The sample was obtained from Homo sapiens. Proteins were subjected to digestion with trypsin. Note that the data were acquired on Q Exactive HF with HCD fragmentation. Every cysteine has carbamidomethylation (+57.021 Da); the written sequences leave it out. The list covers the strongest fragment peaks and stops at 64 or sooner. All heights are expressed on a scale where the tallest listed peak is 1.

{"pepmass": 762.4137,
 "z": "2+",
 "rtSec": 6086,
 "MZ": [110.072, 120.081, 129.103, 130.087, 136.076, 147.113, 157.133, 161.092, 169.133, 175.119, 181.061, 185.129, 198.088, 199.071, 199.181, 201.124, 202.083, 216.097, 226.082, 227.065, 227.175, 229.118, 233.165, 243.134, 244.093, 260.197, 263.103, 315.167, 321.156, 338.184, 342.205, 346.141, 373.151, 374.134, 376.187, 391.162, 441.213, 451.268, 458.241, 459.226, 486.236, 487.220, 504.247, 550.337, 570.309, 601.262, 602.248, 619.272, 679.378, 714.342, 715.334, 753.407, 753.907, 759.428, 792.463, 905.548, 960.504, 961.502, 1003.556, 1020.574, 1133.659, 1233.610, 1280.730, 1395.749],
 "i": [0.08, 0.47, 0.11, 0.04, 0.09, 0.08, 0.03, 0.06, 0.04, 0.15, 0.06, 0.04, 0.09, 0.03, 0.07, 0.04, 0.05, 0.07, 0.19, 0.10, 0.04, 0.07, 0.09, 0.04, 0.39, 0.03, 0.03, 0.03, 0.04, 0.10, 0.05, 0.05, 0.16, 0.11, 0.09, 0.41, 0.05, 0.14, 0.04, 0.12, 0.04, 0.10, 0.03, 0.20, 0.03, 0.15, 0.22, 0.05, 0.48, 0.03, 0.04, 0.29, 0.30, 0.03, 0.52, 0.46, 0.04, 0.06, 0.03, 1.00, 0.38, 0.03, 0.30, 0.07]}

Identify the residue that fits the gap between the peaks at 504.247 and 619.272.
gap=115.025; residue=aspartate (D); residue mass=115.027

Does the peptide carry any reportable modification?
No, nothing to report.

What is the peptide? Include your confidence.
1. QDFIDLIEVIYR (0.99)

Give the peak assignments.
{"y8": 1020.574, "y6": 792.463, "y5": 679.378, "imm(F)": 120.081, "y7": 905.548, "b3": 391.162, "b2": 244.093, "y9": 1133.659, "y10": 1280.730, "prec-H2O++ M+1": 753.907, "prec-H2O++": 753.407, "b5-NH3": 602.248, "y4": 550.337, "b2-H2O": 226.082, "b3-H2O": 373.151, "b5-H2O": 601.262, "y1": 175.119, "y3": 451.268, "b3-NH3": 374.134, "y2": 338.184, "b4-NH3": 487.220, "b2-NH3": 227.065, "internal DFI": 376.187, "imm(Y)": 136.076, "y11": 1395.749, "a2": 216.097, "internal ID": 229.118, "internal LI-CO": 199.181, "internal IDL": 342.205, "b5": 619.272, "y2-NH3": 321.156, "internal IE": 243.134, "b6-NH3": 715.334, "internal ID-CO": 201.124, "b4-H2O": 486.236, "internal LI": 227.175, "b6-H2O": 714.342, "y8-NH3": 1003.556, "b4": 504.247, "internal DF": 263.103}

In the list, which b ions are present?
b2, b3, b4 and b5.

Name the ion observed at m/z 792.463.
The peak at m/z 792.463 is assigned to y6, which represents the last 6 residues (IEVIYR), charge 1+.